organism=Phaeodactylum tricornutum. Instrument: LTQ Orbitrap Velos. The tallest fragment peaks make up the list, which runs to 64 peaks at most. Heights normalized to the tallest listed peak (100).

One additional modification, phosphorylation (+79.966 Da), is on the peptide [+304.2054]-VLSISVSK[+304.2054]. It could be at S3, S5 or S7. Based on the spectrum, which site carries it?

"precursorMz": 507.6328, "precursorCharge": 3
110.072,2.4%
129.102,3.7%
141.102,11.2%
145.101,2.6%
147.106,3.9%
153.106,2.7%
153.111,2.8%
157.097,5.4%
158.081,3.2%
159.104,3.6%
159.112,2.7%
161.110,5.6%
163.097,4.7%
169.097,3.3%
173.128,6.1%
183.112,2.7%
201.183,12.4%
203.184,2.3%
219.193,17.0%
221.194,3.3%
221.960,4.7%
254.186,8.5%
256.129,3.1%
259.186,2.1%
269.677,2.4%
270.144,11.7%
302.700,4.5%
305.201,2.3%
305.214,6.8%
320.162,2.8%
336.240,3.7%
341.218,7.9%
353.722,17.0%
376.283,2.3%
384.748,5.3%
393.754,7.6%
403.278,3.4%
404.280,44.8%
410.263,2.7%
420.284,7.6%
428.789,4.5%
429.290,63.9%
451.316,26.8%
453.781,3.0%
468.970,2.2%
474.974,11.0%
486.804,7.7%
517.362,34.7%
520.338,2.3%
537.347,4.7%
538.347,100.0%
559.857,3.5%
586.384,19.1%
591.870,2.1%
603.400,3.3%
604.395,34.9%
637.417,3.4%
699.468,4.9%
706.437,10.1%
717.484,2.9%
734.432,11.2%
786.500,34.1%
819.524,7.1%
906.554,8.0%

The site is S5: [+304.2054]-VLSIS[+79.9663]VSK[+304.2054]. Checked against b(3) at 604.395 and b(4) at 717.484: S5 fits, no fit for S3. The observation of y(2)²⁺ at 269.677, y(2) at 538.347 and y(3) at 637.417 is consistent with S5 and inconsistent with S7.

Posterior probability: 99%
Fragment ions: 538.347 [y(2)]; 404.280 [b(1)]; 604.395 [b(3)]; 517.362 [b(2)]; 786.500 [b(5)-H3PO4]; 451.316 [y(1)]; 586.384 [b(3)-H2O]; 353.722 [y(4)-H3PO4²⁺]; 474.974 [parent-H3PO4³⁺]; 706.437 [y(4)-H3PO4]; 906.554 [y(6)-H3PO4]; 819.524 [y(5)-H3PO4]; 305.214 [intact tag]; 699.468 [b(4)-H2O]; 637.417 [y(3)]; 453.781 [y(6)-H3PO4²⁺]; 717.484 [b(4)]; 410.263 [y(5)-H3PO4²⁺]; 269.677 [y(2)²⁺]; 376.283 [a(1)]; 520.338 [y(2)-H2O]